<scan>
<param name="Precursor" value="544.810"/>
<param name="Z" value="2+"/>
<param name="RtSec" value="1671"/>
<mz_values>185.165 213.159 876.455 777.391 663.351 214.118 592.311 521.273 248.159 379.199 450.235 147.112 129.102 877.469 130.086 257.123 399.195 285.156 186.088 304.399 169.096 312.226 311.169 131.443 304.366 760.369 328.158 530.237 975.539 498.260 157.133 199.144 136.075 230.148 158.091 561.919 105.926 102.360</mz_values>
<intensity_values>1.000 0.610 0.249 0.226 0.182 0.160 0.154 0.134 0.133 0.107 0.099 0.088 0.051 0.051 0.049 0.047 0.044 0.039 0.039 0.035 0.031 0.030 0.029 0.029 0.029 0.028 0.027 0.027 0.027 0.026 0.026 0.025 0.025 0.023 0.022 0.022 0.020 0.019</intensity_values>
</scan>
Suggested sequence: LVVNAAAAMTK
Confidence in the match: very high, 99%
Mods: none
Share of listed intensity explained: 89%
Protein match: Protein disulfide-isomerase (PCOR1329_LOCUS60457, A0ABN9VTN5)
Protein positions: 314-324
Neutral mass: 1087.605 Da
Residues the ladder does not order: L1-V2
Fragment annotation: 185.165 is a_2 | 213.159 is b_2 | 876.455 is y_9 | 777.391 is y_8 | 663.351 is y_7 | 214.118 is VN internal | 592.311 is y_6 | 521.273 is y_5 | 248.159 is y_2 | 379.199 is y_3 | 450.235 is y_4 | 147.112 is y_1 | 129.102 is y_1-18 | 130.086 is y_1-17 | 257.123 is NAA internal | 285.156 is VNA internal | 186.088 is NA internal | 312.226 is b_3 | 760.369 is y_8-17 | 328.158 is NAAA internal | 199.144 is VV internal | 230.148 is y_2-18 | 158.091 is NA-28 internal

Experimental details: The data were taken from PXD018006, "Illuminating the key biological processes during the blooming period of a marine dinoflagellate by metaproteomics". The specimen is from Prorocentrum donghaiense. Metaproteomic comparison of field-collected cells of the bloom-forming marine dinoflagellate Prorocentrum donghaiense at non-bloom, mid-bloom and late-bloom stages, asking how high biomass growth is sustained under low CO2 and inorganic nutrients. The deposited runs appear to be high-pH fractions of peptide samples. Protease for the digest: trypsin. Note that the data were acquired on Q Exactive HF with HCD fragmentation.